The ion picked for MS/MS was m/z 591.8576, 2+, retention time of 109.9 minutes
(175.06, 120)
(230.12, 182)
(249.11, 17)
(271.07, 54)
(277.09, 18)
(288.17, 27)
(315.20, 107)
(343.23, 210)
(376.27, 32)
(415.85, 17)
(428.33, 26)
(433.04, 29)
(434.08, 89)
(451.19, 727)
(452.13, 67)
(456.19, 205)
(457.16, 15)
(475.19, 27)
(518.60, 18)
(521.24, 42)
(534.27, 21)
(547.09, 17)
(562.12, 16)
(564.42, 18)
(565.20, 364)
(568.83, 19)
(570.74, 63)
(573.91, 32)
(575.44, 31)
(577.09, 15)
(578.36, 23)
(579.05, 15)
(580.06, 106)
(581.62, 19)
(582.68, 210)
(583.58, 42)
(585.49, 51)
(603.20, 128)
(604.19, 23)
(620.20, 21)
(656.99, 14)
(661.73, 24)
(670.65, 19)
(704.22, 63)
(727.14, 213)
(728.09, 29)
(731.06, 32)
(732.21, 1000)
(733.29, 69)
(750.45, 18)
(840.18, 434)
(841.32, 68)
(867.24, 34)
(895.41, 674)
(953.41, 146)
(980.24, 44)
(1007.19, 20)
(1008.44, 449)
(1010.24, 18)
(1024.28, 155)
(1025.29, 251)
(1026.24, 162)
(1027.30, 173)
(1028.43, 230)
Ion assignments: 175.06 is y1, 271.07 is y2-17, 288.17 is y2, 315.20 is a1, 343.23 is b1, 428.33 is a2, 433.04 is y3-18, 434.08 is y3-17, 451.19 is y3, 452.13 is y3 M+1, 456.19 is b2, 457.16 is b2 M+1, 575.44 is a3, 580.06 is y4, 582.68 is parent-18(2+), 603.20 is b3, 604.19 is b3 M+1, 704.22 is a4, 727.14 is y5, 728.09 is y5 M+1, 732.21 is b4, 733.29 is b4 M+1, 840.18 is y6, 841.32 is y6 M+1, 895.41 is b5, 1008.44 is b6
Peptide: [TMT6plex]-LLFEYLR
Confidence in the match: almost certain
Mods: a TMT 6/10/11-plex tag on the N-terminus | Calculated mass: 1181.7011 Da | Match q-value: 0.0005 | Protein: Histidine--tRNA ligase, mitochondrial (Hars2, Q99KK9) | Position in protein: 304-310 | Organism: Mus musculus | Observed mass: 1181.701 Da | Order not fixed by the main ion series: none

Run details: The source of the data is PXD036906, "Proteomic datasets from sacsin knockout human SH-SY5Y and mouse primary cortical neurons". This one is from Mus musculus. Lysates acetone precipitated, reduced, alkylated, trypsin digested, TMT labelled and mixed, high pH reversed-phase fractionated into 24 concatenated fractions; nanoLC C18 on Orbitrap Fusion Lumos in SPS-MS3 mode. The proteins underwent trypsin digestion. Fragmentation mode: CID. Expect fragment mass errors of up to 0.5 m/z.